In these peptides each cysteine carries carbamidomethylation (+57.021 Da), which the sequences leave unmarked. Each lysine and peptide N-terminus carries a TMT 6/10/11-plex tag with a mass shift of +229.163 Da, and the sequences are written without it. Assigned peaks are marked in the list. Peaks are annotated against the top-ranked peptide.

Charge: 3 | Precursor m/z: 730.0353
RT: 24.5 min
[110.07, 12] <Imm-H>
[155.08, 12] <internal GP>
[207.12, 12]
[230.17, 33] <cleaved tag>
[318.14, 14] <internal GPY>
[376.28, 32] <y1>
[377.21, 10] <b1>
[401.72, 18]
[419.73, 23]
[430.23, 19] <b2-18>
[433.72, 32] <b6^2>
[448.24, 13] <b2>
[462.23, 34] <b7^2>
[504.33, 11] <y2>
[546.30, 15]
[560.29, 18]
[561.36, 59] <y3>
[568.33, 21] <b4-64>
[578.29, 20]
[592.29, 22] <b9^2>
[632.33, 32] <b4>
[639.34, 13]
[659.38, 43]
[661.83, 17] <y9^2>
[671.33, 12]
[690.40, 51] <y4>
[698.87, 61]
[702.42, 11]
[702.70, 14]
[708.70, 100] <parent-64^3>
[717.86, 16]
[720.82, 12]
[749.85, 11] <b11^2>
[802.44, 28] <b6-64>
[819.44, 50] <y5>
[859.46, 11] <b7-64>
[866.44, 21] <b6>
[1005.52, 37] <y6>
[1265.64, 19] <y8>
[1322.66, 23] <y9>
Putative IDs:
* M[Oxidation]APSPHGPYWEEGQK (99%)
Modifications: oxidation on M1
Precursor mass error: +0.7 ppm
Share of listed intensity explained: 71%
Observed mass: 2187.084 Da
Order not fixed by the main ion series: P3-S4, P5-H6, P8-Y9

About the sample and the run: Source species: Oceanidesulfovibrio marinus. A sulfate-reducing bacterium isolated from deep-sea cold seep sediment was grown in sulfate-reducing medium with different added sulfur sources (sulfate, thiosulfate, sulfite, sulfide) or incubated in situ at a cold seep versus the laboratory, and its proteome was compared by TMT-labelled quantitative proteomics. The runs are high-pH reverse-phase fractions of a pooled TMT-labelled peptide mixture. Sample conditions: run type: fraction series; strain: CS1; material: cells. The protease used was trypsin. For these measurements the instrument was Q Exactive Plus and fragmentation was done by HCD.